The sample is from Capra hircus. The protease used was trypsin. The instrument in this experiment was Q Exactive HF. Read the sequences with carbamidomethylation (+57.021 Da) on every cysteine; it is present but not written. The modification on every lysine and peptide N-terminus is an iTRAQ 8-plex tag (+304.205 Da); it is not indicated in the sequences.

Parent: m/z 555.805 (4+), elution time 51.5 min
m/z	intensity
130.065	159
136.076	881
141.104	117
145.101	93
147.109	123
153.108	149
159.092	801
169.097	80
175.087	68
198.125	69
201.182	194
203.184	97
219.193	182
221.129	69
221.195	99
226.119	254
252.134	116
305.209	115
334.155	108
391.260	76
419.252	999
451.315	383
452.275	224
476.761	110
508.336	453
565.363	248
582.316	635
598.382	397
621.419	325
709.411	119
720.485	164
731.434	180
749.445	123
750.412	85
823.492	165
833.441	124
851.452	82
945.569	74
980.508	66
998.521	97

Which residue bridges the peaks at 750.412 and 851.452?
Between the peaks lies a gap of 101.040, matching threonine (T), for which the residue mass is 101.048.

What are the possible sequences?
NYPATFWVNPQFK (secure, 99%)

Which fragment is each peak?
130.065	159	?
136.076	881	imm(Y)
141.104	117	?
145.101	93	?
147.109	123	?
153.108	149	?
159.092	801	imm(W)
169.097	80	int(PA)
175.087	68	?
198.125	69	?
201.182	194	?
203.184	97	?
219.193	182	?
221.129	69	?
221.195	99	?
226.119	254	int(PQ)
252.134	116	?
305.209	115	cleaved tag
334.155	108	int(FW)
391.260	76	a1
419.252	999	b1
451.315	383	y1
452.275	224	?
476.761	110	?
508.336	453	?
565.363	248	?
582.316	635	b2
598.382	397	y2
621.419	325	?
709.411	119	y3-NH3
720.485	164	?
731.434	180	?
749.445	123	?
750.412	85	b4
823.492	165	y4
833.441	124	b5-H2O
851.452	82	b5
945.569	74	?
980.508	66	b6-H2O
998.521	97	b6

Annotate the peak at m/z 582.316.
The signal at m/z 582.316 is annotated b2: the first 2 residues (NY), charge 1+.

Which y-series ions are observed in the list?
y1, y2 and y4.

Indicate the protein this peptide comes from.
Calpain-1 catalytic subunit (CAPN1, A0A452FNW5), residues 386 to 398 (shared; other genes: 1).

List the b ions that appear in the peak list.
b1, b2, b4, b5 and b6.